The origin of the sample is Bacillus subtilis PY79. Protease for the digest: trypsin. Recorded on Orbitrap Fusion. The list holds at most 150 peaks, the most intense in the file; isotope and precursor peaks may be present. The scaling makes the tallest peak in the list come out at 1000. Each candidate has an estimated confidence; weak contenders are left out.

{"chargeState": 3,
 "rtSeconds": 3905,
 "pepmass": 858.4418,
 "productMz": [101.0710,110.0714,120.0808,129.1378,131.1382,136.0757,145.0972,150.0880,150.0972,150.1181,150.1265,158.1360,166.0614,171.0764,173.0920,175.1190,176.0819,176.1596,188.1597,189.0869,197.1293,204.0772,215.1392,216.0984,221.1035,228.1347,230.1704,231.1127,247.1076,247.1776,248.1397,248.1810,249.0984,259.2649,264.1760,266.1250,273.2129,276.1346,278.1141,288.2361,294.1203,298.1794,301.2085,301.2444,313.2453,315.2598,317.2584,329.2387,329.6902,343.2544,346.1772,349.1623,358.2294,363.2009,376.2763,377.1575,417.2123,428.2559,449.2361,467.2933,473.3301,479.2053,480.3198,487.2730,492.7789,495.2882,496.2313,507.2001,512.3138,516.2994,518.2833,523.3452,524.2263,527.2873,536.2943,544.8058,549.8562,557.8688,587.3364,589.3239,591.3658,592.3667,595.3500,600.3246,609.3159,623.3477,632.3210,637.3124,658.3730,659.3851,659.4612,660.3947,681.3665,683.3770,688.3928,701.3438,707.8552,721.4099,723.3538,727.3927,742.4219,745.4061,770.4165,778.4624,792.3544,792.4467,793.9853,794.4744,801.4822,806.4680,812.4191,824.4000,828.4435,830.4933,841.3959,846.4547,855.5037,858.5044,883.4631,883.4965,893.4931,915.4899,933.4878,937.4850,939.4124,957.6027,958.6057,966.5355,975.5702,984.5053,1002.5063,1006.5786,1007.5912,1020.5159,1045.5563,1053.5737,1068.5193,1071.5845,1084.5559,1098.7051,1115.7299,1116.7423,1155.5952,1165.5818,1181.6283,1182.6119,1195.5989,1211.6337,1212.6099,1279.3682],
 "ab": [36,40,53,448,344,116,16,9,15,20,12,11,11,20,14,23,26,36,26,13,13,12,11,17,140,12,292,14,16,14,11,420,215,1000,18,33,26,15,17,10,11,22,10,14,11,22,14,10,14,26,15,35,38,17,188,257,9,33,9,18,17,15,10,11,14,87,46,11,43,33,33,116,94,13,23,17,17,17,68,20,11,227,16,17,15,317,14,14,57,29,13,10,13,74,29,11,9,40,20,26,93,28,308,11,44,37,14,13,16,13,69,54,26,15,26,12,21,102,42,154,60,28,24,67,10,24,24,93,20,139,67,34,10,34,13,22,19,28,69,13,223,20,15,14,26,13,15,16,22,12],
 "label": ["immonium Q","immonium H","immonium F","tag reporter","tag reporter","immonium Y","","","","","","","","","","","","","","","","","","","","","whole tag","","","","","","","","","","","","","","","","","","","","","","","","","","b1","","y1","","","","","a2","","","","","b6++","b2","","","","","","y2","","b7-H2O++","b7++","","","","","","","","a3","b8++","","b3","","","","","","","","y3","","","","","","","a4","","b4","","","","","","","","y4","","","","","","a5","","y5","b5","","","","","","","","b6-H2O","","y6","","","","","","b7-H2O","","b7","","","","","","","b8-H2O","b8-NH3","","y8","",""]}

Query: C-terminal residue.
K, that is, lysine.

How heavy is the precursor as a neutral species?
By the relation M = (m/z − 1.00728) × 3, M is 2572.304 Da.

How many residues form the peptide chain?
Length: 17 residues.

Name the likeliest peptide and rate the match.
(+229.16)-QHQFITSQYNITAEC(+57.02)FK(+229.16) (99%)

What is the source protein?
Spore coat protein F-like protein YhcQ (yhcQ, P54601), residues 65 to 81.

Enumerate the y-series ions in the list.
y1, y2, y3, y4, y5, y6 and y8.

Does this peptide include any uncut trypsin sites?
Count: 0.